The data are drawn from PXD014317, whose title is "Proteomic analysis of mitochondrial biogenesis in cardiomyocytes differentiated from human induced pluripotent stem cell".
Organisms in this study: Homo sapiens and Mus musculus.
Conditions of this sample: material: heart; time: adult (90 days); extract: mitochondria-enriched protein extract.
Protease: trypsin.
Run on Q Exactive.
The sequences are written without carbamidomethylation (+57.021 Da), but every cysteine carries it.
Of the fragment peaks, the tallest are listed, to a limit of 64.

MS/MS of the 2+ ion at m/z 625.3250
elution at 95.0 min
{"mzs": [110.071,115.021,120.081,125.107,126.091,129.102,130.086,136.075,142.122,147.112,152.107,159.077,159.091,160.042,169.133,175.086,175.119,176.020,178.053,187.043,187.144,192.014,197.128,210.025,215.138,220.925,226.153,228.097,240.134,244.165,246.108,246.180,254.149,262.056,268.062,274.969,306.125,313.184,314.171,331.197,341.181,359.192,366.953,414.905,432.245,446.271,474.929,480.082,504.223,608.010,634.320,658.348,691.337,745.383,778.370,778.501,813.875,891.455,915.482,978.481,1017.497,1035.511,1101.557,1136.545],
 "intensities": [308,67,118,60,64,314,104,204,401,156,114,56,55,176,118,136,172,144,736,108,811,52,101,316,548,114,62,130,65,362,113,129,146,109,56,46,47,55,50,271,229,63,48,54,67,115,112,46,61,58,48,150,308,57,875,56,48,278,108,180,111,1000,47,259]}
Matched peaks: 1035.511 y9; 187.144 a2; 215.138 b2; 244.165 a3; 129.102 y1-H2O; 691.337 y5; 891.455 y7; 331.197 a4; 1136.545 y10; 341.181 b4-H2O; 978.481 y8; 147.112 y1; 254.149 b3-H2O; 228.097 internal-TGS-H2O; 246.108 internal-TGS; 1017.497 y9-H2O; 130.086 y1-NH3; 197.128 b2-H2O; 359.192 b4; 159.091 immonium W
What it could be:
1. LTGSSLDRWSK (prob. 0.90)
Modifications: none | Theoretical neutral mass: 1248.6463 Da | Mass error: -8.6 ppm | Share of listed intensity explained: 48% | Bonds covered: 6 of 10 | Order not shown by the fragments: S5-L6, D7-S10